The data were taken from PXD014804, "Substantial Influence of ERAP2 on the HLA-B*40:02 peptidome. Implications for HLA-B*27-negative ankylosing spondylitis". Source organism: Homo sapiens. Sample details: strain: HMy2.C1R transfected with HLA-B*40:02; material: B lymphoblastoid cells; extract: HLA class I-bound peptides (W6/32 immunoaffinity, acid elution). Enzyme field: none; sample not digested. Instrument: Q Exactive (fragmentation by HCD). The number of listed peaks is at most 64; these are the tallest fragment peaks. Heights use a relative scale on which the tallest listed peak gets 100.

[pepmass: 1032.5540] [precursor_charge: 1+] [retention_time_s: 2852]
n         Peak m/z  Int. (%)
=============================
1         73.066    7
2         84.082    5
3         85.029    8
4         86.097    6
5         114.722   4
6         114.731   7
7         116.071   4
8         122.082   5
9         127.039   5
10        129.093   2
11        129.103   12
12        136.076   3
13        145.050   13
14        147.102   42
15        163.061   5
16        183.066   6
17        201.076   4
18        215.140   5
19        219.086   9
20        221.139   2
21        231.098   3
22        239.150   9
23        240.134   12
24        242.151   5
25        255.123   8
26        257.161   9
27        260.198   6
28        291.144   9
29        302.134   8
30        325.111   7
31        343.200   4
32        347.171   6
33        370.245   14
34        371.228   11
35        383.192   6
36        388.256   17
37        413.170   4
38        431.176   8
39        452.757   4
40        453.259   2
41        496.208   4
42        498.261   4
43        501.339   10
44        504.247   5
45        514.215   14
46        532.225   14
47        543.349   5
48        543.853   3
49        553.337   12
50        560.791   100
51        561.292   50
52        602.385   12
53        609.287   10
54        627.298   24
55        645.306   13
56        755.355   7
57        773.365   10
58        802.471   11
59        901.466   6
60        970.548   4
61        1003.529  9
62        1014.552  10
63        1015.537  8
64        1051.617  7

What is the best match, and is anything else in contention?
1. TEAETIQKL (confident, 99%)

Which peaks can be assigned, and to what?
84.08: immonium K-NH3, 86.10: immonium L/I, 231.10: b2, 260.20: y2, 302.13: b3, 343.20: internal TIQ, 370.25: y3-H2O, 388.26: y3, 413.17: b4-H2O, 431.18: b4, 501.34: y4, 514.22: b5-H2O, 532.23: b5, 602.39: y5, 627.30: b6-H2O, 645.31: b6, 755.36: b7-H2O, 773.37: b7, 802.47: y7, 901.47: b8, 1014.55: precursor-H2O, 1015.54: precursor-NH3

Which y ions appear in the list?
y2, y3, y4, y5 and y7.

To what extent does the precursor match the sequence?
Since the calculated m/z is 1032.5572, the error works out to -3.1 ppm.

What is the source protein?
General vesicular transport factor p115 (USO1, O60763), residues 18 to 26.

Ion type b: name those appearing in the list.
b2, b3, b4, b5, b6, b7 and b8.